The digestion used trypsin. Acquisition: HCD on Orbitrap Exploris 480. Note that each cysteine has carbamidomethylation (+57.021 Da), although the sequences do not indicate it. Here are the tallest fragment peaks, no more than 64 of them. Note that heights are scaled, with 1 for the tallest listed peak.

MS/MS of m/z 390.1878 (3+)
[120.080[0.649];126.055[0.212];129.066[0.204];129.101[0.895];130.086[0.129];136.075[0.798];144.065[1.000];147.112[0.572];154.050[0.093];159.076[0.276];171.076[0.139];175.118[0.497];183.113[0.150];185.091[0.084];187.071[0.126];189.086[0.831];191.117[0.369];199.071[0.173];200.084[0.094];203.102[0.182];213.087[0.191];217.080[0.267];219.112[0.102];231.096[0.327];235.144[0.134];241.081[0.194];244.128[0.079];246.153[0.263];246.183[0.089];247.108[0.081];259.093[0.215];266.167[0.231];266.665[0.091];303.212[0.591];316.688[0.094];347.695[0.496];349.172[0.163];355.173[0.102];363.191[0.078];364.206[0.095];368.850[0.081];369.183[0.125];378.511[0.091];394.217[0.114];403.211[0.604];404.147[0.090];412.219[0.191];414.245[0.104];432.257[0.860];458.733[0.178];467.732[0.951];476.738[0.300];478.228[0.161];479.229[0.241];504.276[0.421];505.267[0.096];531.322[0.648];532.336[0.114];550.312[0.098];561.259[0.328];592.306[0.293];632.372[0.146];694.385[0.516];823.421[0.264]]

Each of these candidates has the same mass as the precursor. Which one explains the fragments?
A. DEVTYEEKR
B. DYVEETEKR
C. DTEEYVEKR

DTEEYVEKR, listed as C.

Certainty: 0.99
Assigned peaks: y1 +R at 175.118; y2 +K at 303.212; y3 +E at 432.257; y4 +V at 531.322; y4++ at 266.167; y5 +Y at 694.385; y5++ at 347.695; y6 +E at 823.421; y6++ at 412.219; y7++ +E at 476.738; b2 +DT at 217.080; y3-H2O at 414.245; y6-H2O++ at 403.211; y7-H2O++ at 467.732; b2-H2O at 199.071; a2 at 189.086; int(TE-CO) at 203.102; int(TE-H2O) at 213.087; int(TE) at 231.096; int(EE-H2O) at 241.081; int(EE) at 259.093; Y immonium at 136.075